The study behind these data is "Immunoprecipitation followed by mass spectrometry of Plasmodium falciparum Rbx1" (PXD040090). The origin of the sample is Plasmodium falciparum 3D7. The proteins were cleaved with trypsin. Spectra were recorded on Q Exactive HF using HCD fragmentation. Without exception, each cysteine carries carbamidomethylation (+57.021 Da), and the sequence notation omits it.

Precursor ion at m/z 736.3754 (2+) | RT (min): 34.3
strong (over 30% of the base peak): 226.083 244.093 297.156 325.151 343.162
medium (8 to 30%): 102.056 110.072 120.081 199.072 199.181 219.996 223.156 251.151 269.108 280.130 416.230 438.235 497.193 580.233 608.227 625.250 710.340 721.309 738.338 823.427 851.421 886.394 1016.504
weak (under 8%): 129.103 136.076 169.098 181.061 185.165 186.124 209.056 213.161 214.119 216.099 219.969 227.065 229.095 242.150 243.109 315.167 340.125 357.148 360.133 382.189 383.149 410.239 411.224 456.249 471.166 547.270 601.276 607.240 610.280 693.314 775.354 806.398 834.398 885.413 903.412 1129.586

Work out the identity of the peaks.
{"b2": 244.09, "b3": 343.16, "b2-H2O": 226.08, "b3-H2O": 325.15, "imm(H)": 110.07, "y3": 416.23, "internal HI": 251.15, "internal HI-CO": 223.16, "y7-NH3": 886.39, "internal NNMH": 497.19, "y8": 1016.50, "internal MH": 269.11, "a1": 102.06, "imm(F)": 120.08, "b4-H2O": 438.24, "a2": 216.10, "internal NMH": 383.15, "internal NV-CO": 186.12, "b4": 456.25, "internal VL-CO": 185.17, "b2-NH3": 227.07, "y6": 775.35, "a3": 315.17, "internal MHI": 382.19, "internal NN": 229.10, "internal IQ": 242.15, "y7": 903.41, "internal VL": 213.16, "internal NV": 214.12, "y9": 1129.59, "internal NNM": 360.13, "y4": 547.27, "internal QN": 243.11}

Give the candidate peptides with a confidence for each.
#1 ENVLIQNNMHIF	99%

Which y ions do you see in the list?
y3, y4, y6, y7, y8 and y9.

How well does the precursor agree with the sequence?
+5.0 ppm, based on a calculated m/z of 736.3717.

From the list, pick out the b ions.
b2, b3 and b4.